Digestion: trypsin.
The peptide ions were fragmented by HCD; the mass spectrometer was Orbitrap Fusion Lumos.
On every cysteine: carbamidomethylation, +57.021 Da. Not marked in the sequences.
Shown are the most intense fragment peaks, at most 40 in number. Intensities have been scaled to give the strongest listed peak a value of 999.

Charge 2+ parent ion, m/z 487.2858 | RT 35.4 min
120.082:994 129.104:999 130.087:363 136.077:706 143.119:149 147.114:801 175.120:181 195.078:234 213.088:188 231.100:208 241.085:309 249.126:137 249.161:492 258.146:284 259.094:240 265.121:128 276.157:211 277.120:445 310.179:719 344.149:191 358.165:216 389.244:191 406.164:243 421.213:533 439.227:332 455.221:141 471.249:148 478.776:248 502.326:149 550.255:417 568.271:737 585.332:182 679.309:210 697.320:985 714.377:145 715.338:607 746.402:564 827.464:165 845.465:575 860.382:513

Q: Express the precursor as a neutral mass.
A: First m/z − 1.00728, then × 2: 972.557 Da.

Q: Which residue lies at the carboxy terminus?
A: Lysine (K).

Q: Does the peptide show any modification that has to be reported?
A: Yes, the peptide carries deamidation on Q3.

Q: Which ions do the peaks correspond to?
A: y1 +K 147.114, y2 +E 276.157, y3 +L 389.244, y4 +I 502.326, y6 +Q(deam)D 746.402, y7 +V 845.465, b5 585.332, b7 +LE 827.464, y1-H2O 129.104, y1-NH3 130.087, y2-H2O 258.146, b4-NH3 455.221, precursor-NH3^2 478.776, int(VQ(deam)D) 344.149, int(Q(deam)DI) 358.165, int(Q(deam)DIL) 471.249

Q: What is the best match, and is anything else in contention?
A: KVQ(deam)DILEK
Chance of being right: 98%

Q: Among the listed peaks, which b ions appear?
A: b5 and b7.

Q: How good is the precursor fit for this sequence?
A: Referenced to the computed m/z of 487.2819, the error is +8.1 ppm.